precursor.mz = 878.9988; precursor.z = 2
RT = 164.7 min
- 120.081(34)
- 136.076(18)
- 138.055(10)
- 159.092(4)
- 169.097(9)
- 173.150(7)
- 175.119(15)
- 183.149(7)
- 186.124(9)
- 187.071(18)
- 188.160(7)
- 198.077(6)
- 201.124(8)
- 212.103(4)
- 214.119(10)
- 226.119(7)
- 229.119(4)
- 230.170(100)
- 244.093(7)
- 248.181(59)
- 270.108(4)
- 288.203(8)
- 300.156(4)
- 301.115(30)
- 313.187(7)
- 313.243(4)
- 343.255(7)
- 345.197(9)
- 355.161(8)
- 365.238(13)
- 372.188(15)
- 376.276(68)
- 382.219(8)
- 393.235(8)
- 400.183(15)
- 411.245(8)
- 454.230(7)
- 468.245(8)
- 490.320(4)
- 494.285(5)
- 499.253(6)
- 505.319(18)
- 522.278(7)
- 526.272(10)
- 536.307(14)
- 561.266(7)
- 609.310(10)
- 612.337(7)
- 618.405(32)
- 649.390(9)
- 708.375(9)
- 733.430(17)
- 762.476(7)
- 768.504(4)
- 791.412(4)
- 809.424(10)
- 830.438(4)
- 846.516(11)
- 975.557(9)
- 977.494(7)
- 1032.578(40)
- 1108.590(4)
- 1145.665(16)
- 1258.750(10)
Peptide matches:
1) GENVVLLGEIDLEK[TMT6plex] (very high)
Modifications: a TMT 6/10/11-plex tag on K14
Calculated monoisotopic mass: 1755.9821 Da
Error: +0.5 ppm
Organism: Homo sapiens
Neutral mass: 1755.983 Da
Residues whose order the peaks leave open: G1-E2
Peak assignments:
- 120.081(34) [n/a]
- 136.076(18) [n/a]
- 138.055(10) [n/a]
- 159.092(4) [n/a]
- 169.097(9) [n/a]
- 173.150(7) [n/a]
- 175.119(15) [n/a]
- 183.149(7) [n/a]
- 186.124(9) [n/a]
- 187.071(18) [b2+]
- 188.160(7) [n/a]
- 198.077(6) [n/a]
- 201.124(8) [n/a]
- 212.103(4) [n/a]
- 214.119(10) [n/a]
- 226.119(7) [n/a]
- 229.119(4) [n/a]
- 230.170(100) [cleaved tag]
- 244.093(7) [n/a]
- 248.181(59) [n/a]
- 270.108(4) [n/a]
- 288.203(8) [n/a]
- 300.156(4) [int LGE]
- 301.115(30) [b3+]
- 313.187(7) [int NVV]
- 313.243(4) [n/a]
- 343.255(7) [n/a]
- 345.197(9) [n/a]
- 355.161(8) [n/a]
- 365.238(13) [n/a]
- 372.188(15) [a4+]
- 376.276(68) [y1+]
- 382.219(8) [n/a]
- 393.235(8) [n/a]
- 400.183(15) [b4+]
- 411.245(8) [n/a]
- 454.230(7) [n/a]
- 468.245(8) [n/a]
- 490.320(4) [n/a]
- 494.285(5) [n/a]
- 499.253(6) [b5+]
- 505.319(18) [y2+]
- 522.278(7) [n/a]
- 526.272(10) [n/a]
- 536.307(14) [n/a]
- 561.266(7) [n/a]
- 609.310(10) [n/a]
- 612.337(7) [b6+]
- 618.405(32) [y3+]
- 649.390(9) [n/a]
- 708.375(9) [n/a]
- 733.430(17) [y4+]
- 762.476(7) [n/a]
- 768.504(4) [n/a]
- 791.412(4) [n/a]
- 809.424(10) [n/a]
- 830.438(4) [n/a]
- 846.516(11) [y5+]
- 975.557(9) [y6+]
- 977.494(7) [n/a]
- 1032.578(40) [y7+]
- 1108.590(4) [n/a]
- 1145.665(16) [y8+]
- 1258.750(10) [y9+]

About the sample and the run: The origin of the sample is Homo sapiens. Recorded for this sample: material: lung tissue; clinical group: never-smoker lung adenocarcinoma without EGFR or ALK alteration; extract: tryptic peptides, high-pH reversed-phase fraction, global proteome; fraction: 20. Protease for the digest: trypsin. Peptides were fragmented with HCD and the spectra were recorded on Q Exactive.